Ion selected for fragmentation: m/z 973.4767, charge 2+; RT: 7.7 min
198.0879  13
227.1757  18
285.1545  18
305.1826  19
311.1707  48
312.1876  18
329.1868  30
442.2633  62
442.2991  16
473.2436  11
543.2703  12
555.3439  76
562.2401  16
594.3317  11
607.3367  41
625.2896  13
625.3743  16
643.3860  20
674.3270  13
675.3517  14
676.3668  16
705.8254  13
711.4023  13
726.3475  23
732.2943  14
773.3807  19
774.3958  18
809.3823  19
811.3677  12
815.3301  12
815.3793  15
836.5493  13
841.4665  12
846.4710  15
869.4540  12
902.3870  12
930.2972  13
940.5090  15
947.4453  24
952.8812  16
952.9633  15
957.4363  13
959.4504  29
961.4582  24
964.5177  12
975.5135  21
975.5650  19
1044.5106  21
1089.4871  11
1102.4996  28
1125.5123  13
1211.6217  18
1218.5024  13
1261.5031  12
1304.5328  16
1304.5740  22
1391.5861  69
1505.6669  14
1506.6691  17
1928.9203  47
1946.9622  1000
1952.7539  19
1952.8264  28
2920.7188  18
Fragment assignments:
198.0879 → b2-H2O
311.1707 → b3-H2O
329.1868 → b3
442.2633 → b4
555.3439 → b5
711.4023 → b7-H2O
773.3807 → y7
809.3823 → y15²⁺
959.4504 → y9
1044.5106 → b10
1304.5740 → y12
1391.5861 → y13
Suggested sequence: (+57.02)-GTILISSEEGETEANNPK
Estimated confidence: 0.40

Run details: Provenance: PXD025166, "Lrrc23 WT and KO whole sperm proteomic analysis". In terms of species, the sample is from Mus musculus. Conditions of this sample: material: sperm; genotype: wild type; extract: urea lysate, trypsin digest. The proteins had been digested by trypsin. Which instrument? timsTOF Pro.